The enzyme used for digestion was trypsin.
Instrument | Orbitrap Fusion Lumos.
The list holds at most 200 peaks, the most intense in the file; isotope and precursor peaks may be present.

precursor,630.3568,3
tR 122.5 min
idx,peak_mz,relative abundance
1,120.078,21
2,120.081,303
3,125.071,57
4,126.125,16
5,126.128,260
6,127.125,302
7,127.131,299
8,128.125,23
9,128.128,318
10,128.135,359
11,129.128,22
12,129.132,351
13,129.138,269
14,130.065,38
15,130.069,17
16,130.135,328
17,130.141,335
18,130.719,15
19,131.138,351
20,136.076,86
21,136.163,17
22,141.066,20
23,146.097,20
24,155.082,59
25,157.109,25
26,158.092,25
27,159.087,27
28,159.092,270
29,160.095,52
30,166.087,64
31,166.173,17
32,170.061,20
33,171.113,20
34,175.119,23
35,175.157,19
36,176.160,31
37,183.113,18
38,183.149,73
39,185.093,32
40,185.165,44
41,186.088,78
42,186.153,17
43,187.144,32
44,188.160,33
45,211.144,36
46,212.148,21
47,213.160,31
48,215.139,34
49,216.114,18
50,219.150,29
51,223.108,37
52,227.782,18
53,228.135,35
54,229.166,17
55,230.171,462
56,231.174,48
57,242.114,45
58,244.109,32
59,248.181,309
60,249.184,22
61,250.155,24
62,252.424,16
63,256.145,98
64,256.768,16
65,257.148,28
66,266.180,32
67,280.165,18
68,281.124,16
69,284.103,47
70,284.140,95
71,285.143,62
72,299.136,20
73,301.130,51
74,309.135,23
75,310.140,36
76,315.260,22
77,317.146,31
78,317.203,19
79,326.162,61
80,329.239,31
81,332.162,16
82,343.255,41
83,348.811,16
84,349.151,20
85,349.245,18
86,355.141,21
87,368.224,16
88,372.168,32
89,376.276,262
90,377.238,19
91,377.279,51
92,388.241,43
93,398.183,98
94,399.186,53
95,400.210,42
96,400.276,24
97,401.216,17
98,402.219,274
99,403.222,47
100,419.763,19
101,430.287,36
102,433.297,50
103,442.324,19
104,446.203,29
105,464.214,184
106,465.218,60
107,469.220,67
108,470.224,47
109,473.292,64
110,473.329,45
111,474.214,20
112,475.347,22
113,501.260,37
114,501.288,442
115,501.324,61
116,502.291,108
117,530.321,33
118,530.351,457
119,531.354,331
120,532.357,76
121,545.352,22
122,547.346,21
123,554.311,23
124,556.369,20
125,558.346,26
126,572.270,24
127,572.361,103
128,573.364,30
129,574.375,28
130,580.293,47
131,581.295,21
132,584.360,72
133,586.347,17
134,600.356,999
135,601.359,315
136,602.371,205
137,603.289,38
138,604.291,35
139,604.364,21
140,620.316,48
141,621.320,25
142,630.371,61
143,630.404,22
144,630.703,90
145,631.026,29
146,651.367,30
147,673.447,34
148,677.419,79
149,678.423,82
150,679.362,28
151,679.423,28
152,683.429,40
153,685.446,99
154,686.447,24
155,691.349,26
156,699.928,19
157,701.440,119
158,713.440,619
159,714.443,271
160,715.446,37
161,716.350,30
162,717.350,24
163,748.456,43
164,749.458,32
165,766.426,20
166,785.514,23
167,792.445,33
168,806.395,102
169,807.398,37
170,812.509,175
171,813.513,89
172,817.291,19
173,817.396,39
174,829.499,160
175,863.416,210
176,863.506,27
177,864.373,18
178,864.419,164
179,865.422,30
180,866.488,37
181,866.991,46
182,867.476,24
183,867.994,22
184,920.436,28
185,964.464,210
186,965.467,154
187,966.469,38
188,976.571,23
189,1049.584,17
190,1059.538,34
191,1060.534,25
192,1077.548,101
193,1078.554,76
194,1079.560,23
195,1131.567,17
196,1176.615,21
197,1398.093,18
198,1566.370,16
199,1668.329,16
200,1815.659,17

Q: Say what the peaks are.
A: Imm-F = 120.081, tag reporter = 126.125, tag reporter = 126.128, tag reporter = 127.125, tag reporter = 127.131, tag reporter = 128.125, tag reporter = 128.128, tag reporter = 128.135, tag reporter = 129.128, tag reporter = 129.132, tag reporter = 129.138, tag reporter = 130.135, tag reporter = 130.141, tag reporter = 131.138, internal PG = 155.082, Imm-W = 159.092, Imm-W iso1 = 160.095, y1 = 166.087, internal VI-CO = 185.165, internal LT-CO = 187.144, internal VI = 213.160, internal LT = 215.139, internal GW-CO = 216.114, y2 = 223.108, tag ion = 230.171, tag ion iso1 = 231.174, internal PGS = 242.114, internal GW = 244.109, internal PGSG = 299.136, y3 = 310.140, y4-H2O = 349.151, internal GWR = 400.210, internal GWR iso1 = 401.216, b2 = 402.219, b2 iso1 = 403.222, y5-H2O = 446.203, y5 = 464.214, y5 iso1 = 465.218, a3 = 473.292, internal TGWR = 501.260, b3 = 501.288, b3 iso1 = 502.291, a4 = 572.361, a4 iso1 = 573.364, b4 = 600.356, b4 iso1 = 601.359, y6-NH3 = 603.289, y6 = 620.316, y6 iso1 = 621.320, a5 = 685.446, a5 iso1 = 686.447, b5 = 713.440, b5 iso1 = 714.443, b5 iso2 = 715.446, y7 = 806.395, y7 iso1 = 807.398, b6 = 812.509, b6 iso1 = 813.513, y8 = 863.416, y8 iso1 = 864.419, y8 iso2 = 865.422, y9 = 964.464, y9 iso1 = 965.467, y9 iso2 = 966.469, y10-H2O = 1059.538, y10-H2O iso1 = 1060.534, y10 = 1077.548, y10 iso1 = 1078.554, y10 iso2 = 1079.560, y11 = 1176.615

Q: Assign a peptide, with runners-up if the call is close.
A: [TMT6plex]-GDVVIVLTGWRPGSGF
ID confidence: confident, 99%
Alternative assignments: none

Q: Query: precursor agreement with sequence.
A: The calculated m/z comes out at 630.3543, for an error of +4.0 ppm.

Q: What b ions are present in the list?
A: b2, b3, b4, b5 and b6.

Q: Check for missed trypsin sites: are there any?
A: No missed sites.

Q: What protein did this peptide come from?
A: Pyruvate kinase PKM (Pkm, P52480), residues 506 to 521.